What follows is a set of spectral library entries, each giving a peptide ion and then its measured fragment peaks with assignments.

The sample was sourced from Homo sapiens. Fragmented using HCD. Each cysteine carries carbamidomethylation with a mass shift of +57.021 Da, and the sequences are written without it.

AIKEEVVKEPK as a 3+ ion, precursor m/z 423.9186
116.071 / 2
129.103 / 98 "y1-H2O"
130.087 / 10 "y1-NH3"
136.076 / 2
147.113 / 21 "y1"
157.134 / 91 "a2"
171.150 / 2
183.150 / 3
185.129 / 11 "b2"
195.113 / 8
201.124 / 3 "internal EV-CO"
209.093 / 2 "internal EP-H2O"
209.129 / 3
212.140 / 2
213.124 / 6 "b4-NH3^2"
222.124 / 2
226.155 / 25 "y2-H2O"
227.103 / 2 "internal EP"
227.139 / 2 "y2-NH3"
228.171 / 7 "internal VK"
229.119 / 3 "internal EV"
231.098 / 2 "internal EE-CO"
240.135 / 18 "internal KE-H2O"
241.083 / 3 "internal EE-H2O"
241.117 / 3
242.187 / 2 "internal IK"
242.642 / 3 "y4-NH3^2"
244.166 / 100 "y2"
251.155 / 2 "y4^2"
258.145 / 8 "internal KE"
259.093 / 5 "internal EE"
286.138 / 3
300.690 / 2 "y5^2"
313.224 / 2 "b3"
321.695 / 6
339.204 / 3 "internal VKE-H2O"
340.150 / 3 "internal EEV-H2O"
350.225 / 3 "y6^2"
351.169 / 2
355.198 / 24 "y3-H2O"
356.871 / 4
357.212 / 9 "internal VKE"
358.161 / 7 "internal EEV"
369.178 / 3 "internal KEE-H2O"
370.160 / 2
373.209 / 7 "y3"
387.189 / 6 "internal KEE"
400.240 / 5 "y10^3"
404.217 / 2
412.731 / 3
413.224 / 4
421.734 / 5
441.233 / 2
442.269 / 5 "b4"
456.282 / 5 "internal EVVK"
457.228 / 3 "internal EEVV"
458.266 / 3
468.247 / 4
469.229 / 3
470.263 / 10 "y8-H2O^2"
478.280 / 2
479.270 / 7 "y8^2"
483.295 / 4 "y4-H2O"
484.282 / 2 "y4-NH3"
486.258 / 11 "internal KEEV"
499.799 / 2
501.304 / 22 "y4"
504.792 / 3 "b9-H2O^2"
513.797 / 10 "b9^2"
526.293 / 3
534.309 / 7 "y9-H2O^2"
534.804 / 11 "y9-NH3^2"
543.315 / 64 "y9^2"
557.333 / 3
567.316 / 6
568.308 / 3
571.310 / 15 "b5"
575.754 / 3
582.358 / 2 "y5-H2O"
585.327 / 16
599.340 / 2
599.858 / 6 "y10^2"
600.372 / 22 "y5"
602.368 / 2
642.385 / 3 "a6"
652.368 / 2 "b6-H2O"
670.378 / 14 "b6"
678.348 / 2
696.357 / 8
699.442 / 7 "y6"
713.419 / 4
714.364 / 12
769.447 / 7 "b7"
810.473 / 2 "y7-H2O"
824.452 / 15
826.445 / 3
828.484 / 13 "y7"
842.465 / 12
939.515 / 4 "y8-H2O"
957.526 / 17 "y8"
Match probability: 99%

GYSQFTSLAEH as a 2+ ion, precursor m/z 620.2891
110.072 / 15 "imm. H"
120.081 / 9 "imm. F"
129.103 / 6
136.076 / 50 "imm. Y"
147.113 / 2
156.065 / 2
156.077 / 52 "y1"
159.092 / 9
173.129 / 2
175.119 / 3
181.061 / 11
188.104 / 1 "internal SQ-CO"
189.087 / 2 "internal TS"
193.098 / 100 "a2"
198.088 / 7 "internal SQ-H2O"
199.072 / 3
207.114 / 2
216.080 / 2
216.099 / 44 "internal SQ"
221.093 / 45 "b2"
244.167 / 2
249.099 / 8
249.123 / 2 "internal FT"
251.104 / 2 "internal YS"
258.147 / 2
267.110 / 20 "y2-H2O"
276.157 / 2
284.010 / 3
284.162 / 2 "internal TSL-H2O"
285.120 / 24 "y2"
290.114 / 8 "b3-H2O"
294.953 / 3
295.144 / 2
302.171 / 3 "internal TSL"
307.141 / 14
308.124 / 14 "b3"
318.146 / 3
325.151 / 3
328.130 / 3
345.158 / 3 "internal SQF-H2O"
355.199 / 2
356.158 / 34 "y3"
360.158 / 2
361.151 / 2
363.169 / 7 "internal SQF"
368.165 / 2
373.210 / 2 "internal TSLA"
401.147 / 2
402.180 / 2
409.234 / 3
418.173 / 8 "b4-H2O"
429.178 / 8
431.233 / 2
448.719 / 2
457.720 / 12 "y8-H2O^2"
464.218 / 2 "internal SQFT"
469.244 / 12 "y4"
478.210 / 4
484.242 / 2
492.229 / 2
492.729 / 3
501.240 / 7 "y9-H2O^2"
501.735 / 6 "y9-NH3^2"
502.251 / 6
512.255 / 6
538.267 / 4 "y5-H2O"
542.265 / 2
548.215 / 3
556.275 / 36 "y5"
583.250 / 2 "b5"
602.766 / 10
609.263 / 3
611.287 / 2 "parent-H2O^2"
613.299 / 3
630.335 / 2
631.313 / 8
639.308 / 6 "y6-H2O"
644.376 / 2
649.320 / 3
650.310 / 2
657.323 / 60 "y6"
667.300 / 2
698.329 / 2
700.333 / 2
759.369 / 2
761.362 / 2
786.377 / 13 "y7-H2O"
804.392 / 83 "y7"
809.372 / 8
896.409 / 10
914.453 / 2
915.426 / 20 "y8-NH3"
932.450 / 6 "y8"
948.456 / 2
966.434 / 2
1001.471 / 5 "y9-H2O"
1019.485 / 26 "y9"
1021.508 / 3
1023.483 / 2
1082.482 / 2
Match probability: 99%

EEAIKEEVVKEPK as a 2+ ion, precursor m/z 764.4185
119.501 / 2
129.103 / 61 "y1-H2O"
130.087 / 4 "y1-NH3"
136.077 / 2
147.114 / 12 "y1"
162.422 / 2
175.120 / 5
188.210 / 2
192.407 / 3
192.422 / 2
195.113 / 3
201.124 / 5
213.124 / 3
225.098 / 3
226.155 / 22 "y2-H2O"
227.104 / 6 "internal EP"
228.171 / 3 "internal VK"
231.099 / 6 "a2"
240.135 / 7
241.083 / 7 "b2-H2O"
244.166 / 100 "y2"
244.189 / 5
259.093 / 18 "b2"
261.158 / 6
272.173 / 14
284.126 / 4
310.177 / 4
312.120 / 16 "b3-H2O"
330.130 / 50 "b3"
343.163 / 3
355.196 / 24 "y3-H2O"
355.407 / 3
358.165 / 4 "internal EEV"
362.206 / 4
365.024 / 3
371.602 / 3
373.209 / 15 "y3"
375.487 / 3
397.212 / 4
402.210 / 4
468.244 / 3
486.263 / 5
487.256 / 12
501.303 / 6 "y4"
509.998 / 4
524.318 / 4
543.319 / 7 "y9^2"
585.326 / 23
600.370 / 7 "y5"
600.857 / 4
633.834 / 6 "b11-H2O^2"
635.377 / 15 "y11^2"
682.342 / 6 "b6-H2O"
691.875 / 4
698.357 / 7
699.425 / 5
700.389 / 4
707.367 / 7
707.863 / 7
736.408 / 7
740.356 / 4
746.398 / 17
746.917 / 6
755.412 / 46 "parent-H2O^2"
755.914 / 55 "parent-NH3^2"
824.467 / 5
828.487 / 7 "y7"
842.469 / 12
928.469 / 6 "b8"
957.532 / 27 "y8"
990.471 / 4
1085.623 / 38 "y9"
1087.626 / 4
1156.598 / 13
1188.584 / 5
1207.350 / 5
1266.681 / 19 "b11-H2O"
1267.656 / 21 "b11-NH3"
1269.766 / 5 "y11"
1284.695 / 28
1285.682 / 22
Match probability: 99%

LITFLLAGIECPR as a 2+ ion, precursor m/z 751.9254
102.055 / 10 "imm. E"
107.903 / 7
110.071 / 11
110.294 / 8
113.327 / 7
115.050 / 24
120.081 / 34 "imm. F"
128.111 / 8
129.102 / 20
130.086 / 12
137.852 / 9
137.859 / 9
141.651 / 8
147.113 / 14
160.654 / 7
166.689 / 12
174.716 / 8
175.118 / 12 "y1"
179.204 / 8
183.485 / 8
188.473 / 8
190.730 / 9
197.129 / 10 "internal IT-H2O"
199.180 / 100 "a2"
201.124 / 11
215.138 / 14 "internal IT"
221.129 / 37 "internal TF-CO"
226.083 / 11
227.175 / 51 "b2"
232.070 / 9
233.165 / 15 "internal FL-CO"
244.093 / 24
249.123 / 47 "internal TF"
255.145 / 29 "y2-NH3"
261.159 / 23 "internal FL"
272.172 / 28 "y2"
276.648 / 8
292.966 / 9
300.155 / 10 "internal GIE"
310.212 / 24 "b3-H2O"
315.130 / 23
318.180 / 11
328.223 / 18 "b3"
344.196 / 22 "internal ITF-H2O"
358.136 / 40
362.207 / 42 "internal ITF"
365.358 / 8
381.159 / 9
384.152 / 13
415.235 / 10
429.294 / 8
432.202 / 22 "y3"
457.280 / 22 "b4-H2O"
471.221 / 12
475.288 / 21 "b4"
514.657 / 9
531.218 / 10
541.234 / 8
544.214 / 10 "y4-NH3"
578.110 / 9
578.834 / 7
581.474 / 8
588.951 / 10
608.298 / 10
651.232 / 8
674.332 / 13 "y5"
681.061 / 9
696.332 / 9
712.956 / 9
731.352 / 63 "y6"
754.944 / 9
773.430 / 9
802.388 / 80 "y7"
851.945 / 9
915.473 / 63 "y8"
1028.557 / 30 "y9"
1052.092 / 9
1060.495 / 9
1108.029 / 10
1127.841 / 8
1276.673 / 16 "y11"
1335.759 / 9
1375.509 / 9
Match probability: 99%

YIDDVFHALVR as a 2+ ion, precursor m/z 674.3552
102.055 / 3
110.071 / 9 "imm. H"
120.080 / 10 "imm. F"
129.102 / 2
136.075 / 99 "imm. Y"
143.118 / 1
147.113 / 1
158.092 / 1 "y1-NH3"
159.091 / 3
175.118 / 20 "y1"
178.086 / 1
187.107 / 1
201.122 / 1 "internal ID-CO"
204.137 / 1
209.103 / 3 "internal HA"
212.102 / 1
223.107 / 21
229.117 / 1 "internal ID"
230.114 / 1
231.061 / 3 "internal DD"
249.159 / 100 "a2"
251.102 / 6
257.139 / 1 "internal FH-CO"
274.186 / 5 "y2"
277.154 / 19 "b2"
285.133 / 4 "internal FH"
298.187 / 5 "y5^2"
303.206 / 3
322.185 / 1 "internal HAL"
328.112 / 1
330.128 / 10 "internal DDV"
344.146 / 7 "internal IDD"
356.169 / 1 "internal FHA"
371.720 / 6 "y6^2"
387.270 / 9 "y3"
392.179 / 6 "b3"
415.216 / 3
421.253 / 3 "y7^2"
458.307 / 21 "y4"
474.269 / 2
478.765 / 3 "y8^2"
492.280 / 11
493.192 / 2
507.207 / 12 "b4"
536.282 / 10 "y9^2"
568.318 / 1
570.265 / 1
578.280 / 3
592.822 / 6 "y10^2"
595.366 / 33 "y5"
597.821 / 1
614.255 / 3
665.841 / 1 "parent-NH3^2"
685.297 / 5
725.408 / 1 "y6-NH3"
742.435 / 55 "y6"
752.429 / 2
798.372 / 3
841.501 / 19 "y7"
843.491 / 1
956.526 / 17 "y8"
968.506 / 3
1054.526 / 3 "y9-NH3"
1071.554 / 73 "y9"
1184.645 / 7 "y10"
1185.628 / 3
Match probability: 99%